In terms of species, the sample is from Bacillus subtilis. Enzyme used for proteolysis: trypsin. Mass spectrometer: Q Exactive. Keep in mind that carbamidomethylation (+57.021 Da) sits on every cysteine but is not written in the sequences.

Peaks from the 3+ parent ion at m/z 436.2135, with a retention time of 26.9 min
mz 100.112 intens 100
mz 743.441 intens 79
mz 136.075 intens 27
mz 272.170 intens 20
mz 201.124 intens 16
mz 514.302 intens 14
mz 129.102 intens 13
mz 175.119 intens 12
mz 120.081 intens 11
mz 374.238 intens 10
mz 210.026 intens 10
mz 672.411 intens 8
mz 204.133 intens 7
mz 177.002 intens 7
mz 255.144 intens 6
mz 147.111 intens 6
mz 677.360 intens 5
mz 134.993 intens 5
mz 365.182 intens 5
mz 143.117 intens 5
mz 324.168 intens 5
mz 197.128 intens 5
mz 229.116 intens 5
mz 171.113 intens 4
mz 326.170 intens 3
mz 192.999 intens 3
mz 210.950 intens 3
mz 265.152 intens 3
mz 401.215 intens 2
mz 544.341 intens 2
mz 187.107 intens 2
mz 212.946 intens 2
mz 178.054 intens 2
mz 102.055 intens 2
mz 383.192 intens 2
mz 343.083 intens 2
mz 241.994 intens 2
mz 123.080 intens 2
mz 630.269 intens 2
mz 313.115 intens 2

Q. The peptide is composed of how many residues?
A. 11 residues.

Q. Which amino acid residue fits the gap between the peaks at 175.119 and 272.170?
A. The gap comes to 97.051. The residue that fits is proline (P), residue mass 97.053.

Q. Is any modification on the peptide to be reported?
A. Modifications to report: none.

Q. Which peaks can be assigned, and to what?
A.
| m/z | ion |
|---|---|
| 136.075 | immonium Y |
| 272.170 | y2 |
| 201.124 | a2 |
| 514.302 | y4 |
| 175.119 | y1 |
| 255.144 | y2-NH3 |
| 677.360 | y5 |
| 229.116 | b2 |
| 401.215 | y3 |
| 102.055 | immonium E |
| 630.269 | b6 |

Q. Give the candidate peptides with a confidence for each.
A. {"DIESNAYLEPR": 0.99}

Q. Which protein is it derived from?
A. Cortical fragment-lytic enzyme (sleL, P37531), residues 102 to 112; number of other genes with the same peptide: 1.